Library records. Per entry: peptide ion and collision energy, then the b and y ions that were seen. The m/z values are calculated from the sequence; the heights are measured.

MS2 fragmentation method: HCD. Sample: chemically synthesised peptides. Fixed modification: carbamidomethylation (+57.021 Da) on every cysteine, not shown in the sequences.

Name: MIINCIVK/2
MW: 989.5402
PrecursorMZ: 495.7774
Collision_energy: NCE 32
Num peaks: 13
147.113 10 y1
245.132 25 b2
246.181 7 y2
358.216 1 b3
359.265 4 y3
373.715 1 y6++
430.257 1 y7++
519.296 8 y4
632.289 1 b5
633.339 31 y5
746.423 100 y6
844.442 1 b7
859.507 21 y7

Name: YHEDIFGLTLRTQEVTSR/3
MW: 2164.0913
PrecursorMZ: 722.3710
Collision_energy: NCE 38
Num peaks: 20
175.119 36 y1
262.151 5 y2
301.130 100 b2
363.199 7 y3
430.172 17 b3
462.267 16 y4
488.762 1 y8++
545.199 11 b4
545.304 2 y9++
591.310 4 y5
595.828 5 y10++
652.370 3 y11++
658.283 1 b5
680.881 15 y12++
719.368 5 y6
754.415 33 y13++
810.957 47 y14++
820.416 16 y7
868.471 46 y15++
932.992 64 y16++

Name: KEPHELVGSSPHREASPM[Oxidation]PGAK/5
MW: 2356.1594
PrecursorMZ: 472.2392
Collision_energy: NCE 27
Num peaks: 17
147.113 13 y1
186.616 9 y4++
218.150 6 y2
275.171 12 y3
308.660 17 y6++
372.224 100 y4
431.884 5 y12+++
519.260 6 y5
532.772 4 b10++
552.281 11 b15+++
581.292 74 b16+++
581.299 74 b11++
616.312 6 y6
647.322 7 y12++
662.655 8 b18+++
774.381 4 y8
871.434 4 b16++

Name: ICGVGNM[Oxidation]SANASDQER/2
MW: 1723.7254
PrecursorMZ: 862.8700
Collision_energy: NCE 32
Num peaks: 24
175.119 25 y1
274.122 63 b2
304.162 12 y2
331.143 87 b3
430.212 20 b4
432.220 44 y3
547.247 20 y4
562.735 7 y10++
601.276 7 b6
634.279 49 y5
648.268 6 y12++
697.802 6 y13++
705.316 45 y6
726.313 17 y14++
806.328 18 y15++
819.359 76 y7
890.396 39 y8
977.428 100 y9
1020.424 6 b10
1124.464 25 y10
1238.507 17 y11
1295.528 82 y12
1394.596 9 y13
1451.618 31 y14

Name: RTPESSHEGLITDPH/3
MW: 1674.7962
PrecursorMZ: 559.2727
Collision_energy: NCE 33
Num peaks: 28
156.077 39 y1
253.130 100 y2
258.156 2 b2
286.145 1 b5++
368.156 2 y3
398.191 16 b7++
462.712 23 b8++
469.204 5 y4
484.251 5 b4
491.223 63 b9++
509.751 1 y9++
547.765 50 b10++
553.267 3 y10++
571.283 3 b5
582.288 5 y5
596.783 1 y11++
604.307 13 b11++
654.831 2 b12++
658.315 14 b6
695.372 1 y6
712.344 47 b13++
752.394 6 y7
760.871 1 b14++
795.374 7 b7
881.436 3 y8
924.417 4 b8
981.438 2 b9
1094.522 2 b10

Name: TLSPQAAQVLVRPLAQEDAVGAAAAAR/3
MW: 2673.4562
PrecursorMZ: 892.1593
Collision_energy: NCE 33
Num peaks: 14
175.119 76 y1
215.139 43 b2
565.283 17 y12++
587.326 44 y7
686.394 17 y8
757.432 56 y9
872.458 18 y10
939.531 64 y19++
1003.561 75 y20++
1039.079 91 y21++
1074.598 100 y22++
1138.627 27 y23++
1187.153 67 y24++
1230.670 38 y25++

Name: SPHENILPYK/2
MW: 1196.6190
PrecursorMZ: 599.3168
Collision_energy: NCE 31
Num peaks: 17
147.113 27 y1
185.092 9 b2
310.176 9 y2
322.151 5 b3
407.229 40 y3
451.194 2 b4
507.274 100 y8++
520.313 5 y4
555.801 10 y9++
565.237 3 b5
678.321 10 b6
747.440 6 y6
791.405 10 b7
876.483 8 y7
888.457 4 b8
1013.541 5 y8
1051.521 3 b9